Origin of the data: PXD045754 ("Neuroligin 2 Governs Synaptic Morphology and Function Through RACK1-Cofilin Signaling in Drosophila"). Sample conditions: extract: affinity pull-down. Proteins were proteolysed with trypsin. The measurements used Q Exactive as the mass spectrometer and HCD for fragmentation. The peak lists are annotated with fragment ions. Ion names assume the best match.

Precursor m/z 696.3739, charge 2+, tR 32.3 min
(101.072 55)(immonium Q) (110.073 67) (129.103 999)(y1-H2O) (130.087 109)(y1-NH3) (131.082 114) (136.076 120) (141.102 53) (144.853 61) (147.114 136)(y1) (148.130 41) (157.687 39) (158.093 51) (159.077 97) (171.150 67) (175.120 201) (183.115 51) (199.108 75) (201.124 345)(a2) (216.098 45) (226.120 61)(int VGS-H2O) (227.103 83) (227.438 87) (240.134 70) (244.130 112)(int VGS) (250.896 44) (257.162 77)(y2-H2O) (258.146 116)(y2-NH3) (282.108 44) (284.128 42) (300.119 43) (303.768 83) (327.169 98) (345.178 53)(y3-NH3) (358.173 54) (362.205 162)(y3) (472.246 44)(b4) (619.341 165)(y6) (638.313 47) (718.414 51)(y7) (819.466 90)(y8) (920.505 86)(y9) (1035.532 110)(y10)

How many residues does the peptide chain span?
13 residues in total.

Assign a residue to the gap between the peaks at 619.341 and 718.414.
The gap equals 99.073 and corresponds to valine (V), which has a residue mass of 99.068.

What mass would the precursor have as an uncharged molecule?
1390.733 Da [(m/z − 1.00728) × 2].

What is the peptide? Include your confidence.
DIKDTTVGSLSQK
Est. probability: 0.95

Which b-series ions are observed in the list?
b4.

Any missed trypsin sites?
The enzyme failed to cut after K3, giving a count of 1.

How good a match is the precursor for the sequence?
The deviation from the calculated m/z of 696.3725 is +2.1 ppm.